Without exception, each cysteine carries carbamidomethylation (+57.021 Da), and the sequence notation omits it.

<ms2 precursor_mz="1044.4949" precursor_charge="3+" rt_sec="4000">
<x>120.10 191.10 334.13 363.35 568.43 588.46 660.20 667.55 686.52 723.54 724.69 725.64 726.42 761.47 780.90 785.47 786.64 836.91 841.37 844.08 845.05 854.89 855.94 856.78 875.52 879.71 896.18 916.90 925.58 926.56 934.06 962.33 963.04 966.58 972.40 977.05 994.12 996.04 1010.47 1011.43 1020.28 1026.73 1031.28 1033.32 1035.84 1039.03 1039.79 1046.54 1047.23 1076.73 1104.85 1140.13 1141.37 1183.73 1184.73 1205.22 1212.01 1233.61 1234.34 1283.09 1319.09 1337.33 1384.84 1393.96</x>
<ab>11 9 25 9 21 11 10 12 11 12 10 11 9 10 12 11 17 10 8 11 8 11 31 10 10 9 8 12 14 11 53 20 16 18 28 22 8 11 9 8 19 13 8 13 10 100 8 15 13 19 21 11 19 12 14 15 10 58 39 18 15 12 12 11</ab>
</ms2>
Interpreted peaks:
ion	m/z
y5	588.46
y6 +H	725.64
y10	1183.73
y14++	786.64
y15++ +D	844.08
y17++ +HV	962.33
b3 +FAD	334.13
b5 +YA	568.43
b6 +V	667.55
b13++	723.54
b14++ +D	780.90
y8 or b17++	925.58
imm(F)	120.10
Candidates:
#1 FADYAVGEKIDHVDGMTVEEAEHQIATR - high, 99%
Chemical formula: C135H207N37O47S
Monoisotopic mass: 3130.4666 Da
Share of listed intensity explained: 18%
Bonds covered: 9 of 27
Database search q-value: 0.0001
Precursor neutral mass: 3130.463 Da
Order not shown by the fragments: F1-D3, Y4-A5, G7-D11, H12-V13, G15-V18, E19-E22, Q24-R28

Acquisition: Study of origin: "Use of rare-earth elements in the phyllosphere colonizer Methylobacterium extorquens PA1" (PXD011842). The biological material was derived from Methylorubrum extorquens PA1. Sample conditions: strain: PA1; material: bacterial cells. Digestion enzyme: trypsin. Spectra from Orbitrap Fusion, fragmentation method HCD. Expect fragment mass errors of up to 0.5 m/z.